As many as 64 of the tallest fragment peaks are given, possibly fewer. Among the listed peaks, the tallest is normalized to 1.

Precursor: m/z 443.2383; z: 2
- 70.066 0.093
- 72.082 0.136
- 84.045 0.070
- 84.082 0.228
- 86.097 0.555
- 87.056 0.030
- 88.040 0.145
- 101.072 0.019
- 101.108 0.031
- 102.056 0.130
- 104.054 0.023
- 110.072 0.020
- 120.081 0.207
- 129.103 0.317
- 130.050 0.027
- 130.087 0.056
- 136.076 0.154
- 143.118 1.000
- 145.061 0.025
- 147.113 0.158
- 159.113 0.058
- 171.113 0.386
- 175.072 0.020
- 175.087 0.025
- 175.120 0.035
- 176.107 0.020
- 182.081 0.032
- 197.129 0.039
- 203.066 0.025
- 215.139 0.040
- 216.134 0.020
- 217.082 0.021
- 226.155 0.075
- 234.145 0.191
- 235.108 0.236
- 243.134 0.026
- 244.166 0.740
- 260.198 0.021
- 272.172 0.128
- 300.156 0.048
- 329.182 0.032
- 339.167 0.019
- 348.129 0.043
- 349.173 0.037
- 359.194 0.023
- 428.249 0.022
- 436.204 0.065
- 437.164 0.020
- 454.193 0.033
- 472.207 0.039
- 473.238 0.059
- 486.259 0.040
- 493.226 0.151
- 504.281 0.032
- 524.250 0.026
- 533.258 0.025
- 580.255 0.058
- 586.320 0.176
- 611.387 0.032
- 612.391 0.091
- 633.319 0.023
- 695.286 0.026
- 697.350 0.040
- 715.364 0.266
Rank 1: GLELNDPK
Reliability: 0.99
PTMs: none
Elemental formula: C38H64N10O14
Calculated mass: 884.4603 Da
Backbone bonds with an ion: 6 of 7
Protein match: Protein BFR2 (BFR2, Q06631)
Position in protein: 72-79
Species: Saccharomyces cerevisiae
Precursor neutral mass: 884.462 Da
Order not shown by the fragments: G1-L2
Matched peaks: 70.07 (immonium P) | 84.05 (immonium E-H2O) | 84.08 (immonium K-NH3) | 86.10 (immonium L/I) | 87.06 (immonium N) | 88.04 (immonium D) | 101.11 (immonium K) | 102.06 (immonium E) | 129.10 (y1-H2O) | 130.09 (y1-NH3) | 143.12 (a2) | 147.11 (y1) | 171.11 (b2) | 215.14 (internal LE-CO) | 226.16 (y2-H2O) | 243.13 (internal LE) | 244.17 (y2) | 300.16 (b3) | 359.19 (y3) | 472.21 (internal ELND) | 473.24 (y4) | 586.32 (y5) | 697.35 (y6-H2O) | 715.36 (y6)
Probable second peptide in the scan: DFKLEDSGSDSK (3+, m/z 443.21): 234.15 (y2) | 349.17 (y3) | 436.20 (y4) | 493.23 (y5) | 504.28 (b4) | 580.26 (y6) | 695.29 (y7)

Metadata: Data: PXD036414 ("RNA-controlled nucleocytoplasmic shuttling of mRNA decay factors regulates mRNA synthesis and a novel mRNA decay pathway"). The sample was prepared from Saccharomyces cerevisiae. The protease here was trypsin. The spectra come from Q Exactive, and fragmentation was by HCD.